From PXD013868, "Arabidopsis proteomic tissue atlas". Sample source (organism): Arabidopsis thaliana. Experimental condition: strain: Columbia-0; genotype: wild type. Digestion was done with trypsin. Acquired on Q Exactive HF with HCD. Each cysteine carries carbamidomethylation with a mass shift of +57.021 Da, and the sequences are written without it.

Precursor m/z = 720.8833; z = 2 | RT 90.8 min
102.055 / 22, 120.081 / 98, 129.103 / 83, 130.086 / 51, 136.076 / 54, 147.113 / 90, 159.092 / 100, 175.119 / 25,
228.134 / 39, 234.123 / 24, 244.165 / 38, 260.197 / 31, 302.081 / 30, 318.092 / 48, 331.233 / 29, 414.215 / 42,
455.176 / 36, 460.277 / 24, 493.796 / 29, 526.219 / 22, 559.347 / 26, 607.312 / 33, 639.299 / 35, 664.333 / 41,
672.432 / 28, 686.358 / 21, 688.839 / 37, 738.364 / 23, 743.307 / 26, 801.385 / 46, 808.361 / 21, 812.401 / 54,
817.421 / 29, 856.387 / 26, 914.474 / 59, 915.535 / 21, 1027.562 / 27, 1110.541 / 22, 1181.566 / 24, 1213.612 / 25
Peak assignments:
147.11  y1
244.17  y2
664.33  y6
801.39  y7
914.47  y8
1027.56  y9
607.31  y10(2+)
228.13  b2
414.22  b3
129.10  y1-H2O
130.09  y1-NH3
102.06  immonium E
120.08  immonium F
159.09  immonium W
Candidate: LNWLLHFGESPK 99%
Calculated monoisotopic mass: 1439.7561 Da | Explained intensity: 50% | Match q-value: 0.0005